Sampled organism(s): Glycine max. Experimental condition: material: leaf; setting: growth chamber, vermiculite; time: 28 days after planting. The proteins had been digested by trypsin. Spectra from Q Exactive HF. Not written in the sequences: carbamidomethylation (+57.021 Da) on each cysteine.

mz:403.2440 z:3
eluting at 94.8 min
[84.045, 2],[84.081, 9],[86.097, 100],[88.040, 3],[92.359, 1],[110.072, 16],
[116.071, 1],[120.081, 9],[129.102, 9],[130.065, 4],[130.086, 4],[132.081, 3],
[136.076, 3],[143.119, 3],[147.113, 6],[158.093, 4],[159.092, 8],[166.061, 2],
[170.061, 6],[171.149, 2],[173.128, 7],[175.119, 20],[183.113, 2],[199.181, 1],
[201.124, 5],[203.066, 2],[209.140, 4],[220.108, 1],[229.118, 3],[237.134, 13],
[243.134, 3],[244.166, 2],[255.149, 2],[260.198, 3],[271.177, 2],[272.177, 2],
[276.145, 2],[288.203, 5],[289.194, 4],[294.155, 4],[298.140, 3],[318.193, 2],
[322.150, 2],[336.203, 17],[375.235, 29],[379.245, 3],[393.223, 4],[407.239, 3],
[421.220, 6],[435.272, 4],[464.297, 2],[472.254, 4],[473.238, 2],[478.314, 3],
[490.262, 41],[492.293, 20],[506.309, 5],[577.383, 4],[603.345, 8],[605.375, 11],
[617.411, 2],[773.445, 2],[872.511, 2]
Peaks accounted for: 175.119 is y1, 288.203 is y2, 375.235 is y3, 490.262 is y4, 603.345 is y5, 773.445 is y7, 336.203 is b3, 435.272 is b4, 492.293 is b5, 605.375 is b6, 158.093 is y1-NH3, 271.177 is y2-NH3, 472.254 is y4-H2O, 473.238 is y4-NH3, 318.193 is b3-H2O, 171.149 is a2, 464.297 is a5, 577.383 is a6, 173.128 is internal-SL-CO, 183.113 is internal-SL-H2O, 201.124 is internal-SL, 203.066 is internal-DS, 209.140 is internal-VH-CO, 229.118 is internal-LD, 237.134 is internal-VH, 294.155 is internal-HVG, 393.223 is internal-VHVG, 407.239 is internal-HVGI, 86.097 is Imm-L/I, 88.040 is Imm-D, 110.072 is Imm-H
Putative peptide: VVHVGILDSLR
Match confidence: 0.90
Alternative assignments: VHVVGILDSLR (0.05)
The order of two neighbouring residues is in doubt.
Calculated mass: 1206.7085 Da; Observed mass: 1206.710 Da; Order not shown by the fragments: V1-H3